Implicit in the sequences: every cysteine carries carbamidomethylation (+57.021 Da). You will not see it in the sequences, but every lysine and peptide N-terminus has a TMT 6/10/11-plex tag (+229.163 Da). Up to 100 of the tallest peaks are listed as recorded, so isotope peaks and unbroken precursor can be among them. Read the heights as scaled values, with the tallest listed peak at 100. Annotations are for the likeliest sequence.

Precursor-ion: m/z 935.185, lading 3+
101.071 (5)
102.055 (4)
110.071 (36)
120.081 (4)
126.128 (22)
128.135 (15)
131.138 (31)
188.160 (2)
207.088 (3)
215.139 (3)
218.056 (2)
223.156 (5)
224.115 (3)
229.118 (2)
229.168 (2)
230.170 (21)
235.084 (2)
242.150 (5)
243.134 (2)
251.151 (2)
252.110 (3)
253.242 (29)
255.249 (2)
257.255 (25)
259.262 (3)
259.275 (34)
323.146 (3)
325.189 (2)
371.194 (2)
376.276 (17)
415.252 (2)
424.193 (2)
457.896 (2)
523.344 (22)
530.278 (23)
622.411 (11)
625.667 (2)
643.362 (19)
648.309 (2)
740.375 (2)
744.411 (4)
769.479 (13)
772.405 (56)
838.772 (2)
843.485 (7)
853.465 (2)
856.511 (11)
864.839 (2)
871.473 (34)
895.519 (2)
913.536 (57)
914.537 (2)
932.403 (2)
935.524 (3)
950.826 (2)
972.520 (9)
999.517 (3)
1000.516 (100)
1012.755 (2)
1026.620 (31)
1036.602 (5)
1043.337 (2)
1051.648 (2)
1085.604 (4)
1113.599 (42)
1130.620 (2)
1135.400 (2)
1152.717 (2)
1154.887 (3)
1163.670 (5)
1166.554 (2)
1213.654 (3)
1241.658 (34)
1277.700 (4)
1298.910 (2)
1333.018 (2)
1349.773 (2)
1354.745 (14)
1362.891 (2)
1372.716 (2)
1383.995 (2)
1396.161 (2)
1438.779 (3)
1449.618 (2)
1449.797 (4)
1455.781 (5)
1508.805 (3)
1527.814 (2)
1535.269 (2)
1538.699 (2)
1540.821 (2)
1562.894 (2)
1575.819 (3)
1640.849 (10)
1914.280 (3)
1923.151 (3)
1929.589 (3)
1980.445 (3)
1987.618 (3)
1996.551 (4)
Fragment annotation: 376.28 (y1) | 523.34 (y2) | 622.41 (y3) | 769.48 (y4) | 856.51 (y5) | 913.54 (y6) | 1026.62 (y7) | 1163.67 (y8) | 1449.80 (y11) | 1562.89 (y12) | 415.25 (b2) | 530.28 (b3) | 643.36 (b4) | 772.41 (b5) | 871.47 (b6) | 1000.52 (b7) | 1113.60 (b8) | 1241.66 (b9) | 1354.75 (b10) | 1455.78 (b11) | 895.52 (y6-H2O) | 853.47 (b6-H2O) | 1508.81 (b12-H2O) | 744.41 (a5) | 972.52 (a7) | 1085.60 (a8) | 215.14 (internal LT) | 223.16 (internal HL-CO) | 224.12 (internal NH-CO) | 229.12 (internal DI) | 242.15 (internal IQ) | 243.13 (internal IE) | 251.15 (internal HL) | 252.11 (internal NH) | 323.15 (internal ANH) | 371.19 (internal EIQ) | 424.19 (internal TANH) | 101.07 (imm(Q)) | 102.06 (imm(E)) | 110.07 (imm(H)) | 120.08 (imm(F)) | 230.17 (tag ion) | 126.13 (tag reporter) | 128.14 (tag reporter) | 131.14 (tag reporter) | 914.54 (y6 isotope)
Best hit: GQDIEVEIQLTANHLGSFVFK (99%)
PTMs: only the fixed ones
Formula: C122[13C]8H205N29[15N]2O37
Theoretical neutral mass: 2802.5322 Da
Observed mass: 2802.533 Da

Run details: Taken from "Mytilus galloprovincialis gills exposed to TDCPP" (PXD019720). The sample was prepared from Mytilus galloprovincialis. Conditions of this sample: run type: fraction series; material: gills; mixed conditions: control, solvent control (acetone) and TDCPP 10 µg/L at 7 and 28 days; extract: high pH reversed-phase peptide fraction; fraction: fraction 7. Peptides were generated by digestion with trypsin. The mass spectrometer used for acquisition was LTQ Orbitrap Elite.